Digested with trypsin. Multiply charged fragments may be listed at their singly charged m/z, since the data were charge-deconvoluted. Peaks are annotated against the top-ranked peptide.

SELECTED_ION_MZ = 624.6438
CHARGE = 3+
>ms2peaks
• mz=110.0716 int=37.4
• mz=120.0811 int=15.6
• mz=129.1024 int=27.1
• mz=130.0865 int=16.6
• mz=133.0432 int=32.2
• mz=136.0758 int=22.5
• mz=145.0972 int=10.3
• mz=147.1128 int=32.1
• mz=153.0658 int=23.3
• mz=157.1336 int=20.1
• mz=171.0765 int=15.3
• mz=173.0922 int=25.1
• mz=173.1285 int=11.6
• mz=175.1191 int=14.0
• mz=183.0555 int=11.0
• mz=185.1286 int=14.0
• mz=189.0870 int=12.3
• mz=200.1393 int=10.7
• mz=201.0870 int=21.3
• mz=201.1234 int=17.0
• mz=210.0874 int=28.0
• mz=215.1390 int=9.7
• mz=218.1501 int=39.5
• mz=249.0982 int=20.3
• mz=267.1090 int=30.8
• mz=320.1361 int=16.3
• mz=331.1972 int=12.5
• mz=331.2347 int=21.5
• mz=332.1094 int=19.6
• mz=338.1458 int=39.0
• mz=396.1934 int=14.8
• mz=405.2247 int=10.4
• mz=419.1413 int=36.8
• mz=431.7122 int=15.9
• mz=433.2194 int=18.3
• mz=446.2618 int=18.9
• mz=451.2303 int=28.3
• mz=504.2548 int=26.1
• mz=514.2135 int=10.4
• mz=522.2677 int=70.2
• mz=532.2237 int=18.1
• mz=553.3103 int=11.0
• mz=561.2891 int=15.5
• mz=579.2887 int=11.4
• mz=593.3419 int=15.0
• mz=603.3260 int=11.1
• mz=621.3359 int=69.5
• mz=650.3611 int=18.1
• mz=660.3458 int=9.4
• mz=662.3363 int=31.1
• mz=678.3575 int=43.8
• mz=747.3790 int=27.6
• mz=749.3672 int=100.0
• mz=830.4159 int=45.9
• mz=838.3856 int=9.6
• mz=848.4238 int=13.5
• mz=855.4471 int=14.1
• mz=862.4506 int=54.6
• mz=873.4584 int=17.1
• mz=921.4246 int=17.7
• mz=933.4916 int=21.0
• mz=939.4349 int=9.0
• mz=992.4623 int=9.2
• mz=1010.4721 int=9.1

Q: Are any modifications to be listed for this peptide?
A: Yes. To report: carbamidomethylation on C8.

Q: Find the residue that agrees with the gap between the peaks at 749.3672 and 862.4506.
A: The spacing of 113.0834 matches leucine or isoleucine (L/I), whose residue mass is 113.0841.

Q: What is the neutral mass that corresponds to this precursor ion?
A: Neutral mass = 3 × (m/z − 1.00728) = 1870.910 Da.

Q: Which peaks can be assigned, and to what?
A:
m/z 147.1128: y1
m/z 218.1501: y2
m/z 331.2347: y3
m/z 446.2618: y4
m/z 561.2891: y5
m/z 662.3363: y6
m/z 749.3672: y7
m/z 862.4506: y8
m/z 933.4916: y9
m/z 267.1090: b2
m/z 338.1458: b3
m/z 451.2303: b4
m/z 522.2677: b5
m/z 621.3359: b6
m/z 678.3575: b7
m/z 838.3856: b8
m/z 939.4349: b9
m/z 1010.4721: b10
m/z 129.1024: y1-18
m/z 130.0865: y1-17
m/z 200.1393: y2-18
m/z 201.1234: y2-17
m/z 249.0982: b2-18
m/z 320.1361: b3-18
m/z 433.2194: b4-18
m/z 504.2548: b5-18
m/z 603.3260: b6-18
m/z 660.3458: b7-18
m/z 921.4246: b9-18
m/z 992.4623: b10-18
m/z 593.3419: a6
m/z 650.3611: a7
m/z 145.0972: internal TA-28
m/z 157.1336: internal AL-28
m/z 171.0765: internal ST-18
m/z 173.0922: internal TA
m/z 185.1286: internal AL
m/z 189.0870: internal ST
m/z 332.1094: internal TDD
m/z 419.1413: internal STDD
m/z 110.0716: H immonium
m/z 133.0432: C(cam) immonium

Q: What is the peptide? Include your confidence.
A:
1) EHALAVGC(+57.02)TALSTDDIAK (secure, 99%)

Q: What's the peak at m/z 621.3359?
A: Peak m/z 621.3359 -> b6: the first 6 residues (EHALAV), charge 1+.